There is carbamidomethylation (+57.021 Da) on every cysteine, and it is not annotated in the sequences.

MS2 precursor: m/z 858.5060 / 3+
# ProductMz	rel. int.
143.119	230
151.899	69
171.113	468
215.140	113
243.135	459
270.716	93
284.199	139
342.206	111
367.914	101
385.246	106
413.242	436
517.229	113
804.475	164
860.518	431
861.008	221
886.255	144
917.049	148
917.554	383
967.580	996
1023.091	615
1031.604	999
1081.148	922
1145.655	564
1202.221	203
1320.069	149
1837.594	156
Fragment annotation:
mz,ion
860.518,y14++
917.049,y15++
1031.604,y17++
1081.148,y18++
1145.655,y19++
171.113,b2+
284.199,b3+
413.242,b4+
967.580,b9+
1023.091,y17-NH3++
143.119,a2+
385.246,a4+
215.140,TL internal
243.135,IE internal
342.206,VIE internal
Possible identities:
#1 AVIEVQTLITYIDLKEALEKRK, 90%
Mods: none | Elemental formula: C117H201N29O35 | Calculated mass: 2572.4840 Da | Error: +4.7 ppm | Share of listed intensity explained: 79% | Cleavages seen: 7 of 21 | From protein: BAG family molecular chaperone regulator 5 (BAG5, Q9UL15) | Taxon: Homo sapiens | Precursor neutral mass: 2572.496 Da | Order taken from the database: A1-V2, Q6-T7, T10-K22

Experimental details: Origin (species): Homo sapiens. The peptides come from proteins digested with trypsin. Acquired with HCD fragmentation.